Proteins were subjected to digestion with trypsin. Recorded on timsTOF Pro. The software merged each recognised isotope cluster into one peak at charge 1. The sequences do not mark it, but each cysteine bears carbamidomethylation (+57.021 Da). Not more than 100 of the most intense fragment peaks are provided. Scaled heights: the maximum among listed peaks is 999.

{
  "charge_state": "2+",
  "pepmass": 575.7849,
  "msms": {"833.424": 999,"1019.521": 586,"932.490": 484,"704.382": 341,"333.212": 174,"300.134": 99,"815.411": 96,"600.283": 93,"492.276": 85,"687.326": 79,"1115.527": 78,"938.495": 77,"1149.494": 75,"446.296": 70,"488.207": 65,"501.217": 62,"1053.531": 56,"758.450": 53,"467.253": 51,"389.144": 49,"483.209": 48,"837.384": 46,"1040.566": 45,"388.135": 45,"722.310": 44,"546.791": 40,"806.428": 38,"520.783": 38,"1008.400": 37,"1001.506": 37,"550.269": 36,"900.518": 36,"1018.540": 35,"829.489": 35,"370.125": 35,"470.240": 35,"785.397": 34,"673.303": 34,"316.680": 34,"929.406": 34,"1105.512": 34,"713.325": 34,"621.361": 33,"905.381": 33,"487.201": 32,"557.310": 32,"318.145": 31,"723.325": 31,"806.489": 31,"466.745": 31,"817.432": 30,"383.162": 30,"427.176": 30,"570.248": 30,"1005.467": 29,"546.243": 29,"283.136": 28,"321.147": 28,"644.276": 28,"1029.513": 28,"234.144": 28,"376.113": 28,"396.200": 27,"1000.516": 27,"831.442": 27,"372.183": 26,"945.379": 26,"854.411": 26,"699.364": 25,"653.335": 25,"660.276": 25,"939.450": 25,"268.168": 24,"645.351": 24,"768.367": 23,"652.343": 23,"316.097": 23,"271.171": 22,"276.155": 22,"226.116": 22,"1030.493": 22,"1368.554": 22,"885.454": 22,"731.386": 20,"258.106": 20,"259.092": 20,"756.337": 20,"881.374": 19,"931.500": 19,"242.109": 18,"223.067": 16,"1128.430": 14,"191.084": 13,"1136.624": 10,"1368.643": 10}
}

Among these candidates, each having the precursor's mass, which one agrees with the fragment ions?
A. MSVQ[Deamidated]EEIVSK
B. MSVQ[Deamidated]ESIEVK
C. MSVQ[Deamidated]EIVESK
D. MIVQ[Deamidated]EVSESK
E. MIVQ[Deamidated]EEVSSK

Best fit: A

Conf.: 0.99
Labelled peaks:
191.084	a2
234.144	y2
259.092	Q[Deamidated]E internal
300.134	b3-H2O
318.145	b3
333.212	y3
370.125	Q[Deamidated]EE-H2O internal
388.135	Q[Deamidated]EE internal
446.296	y4
466.745	y8++
487.201	VQ[Deamidated]EE internal
501.217	Q[Deamidated]EEI internal
704.382	y6
815.411	y7-H2O
833.424	y7
932.490	y8
1001.506	y9-H2O
1019.521	y9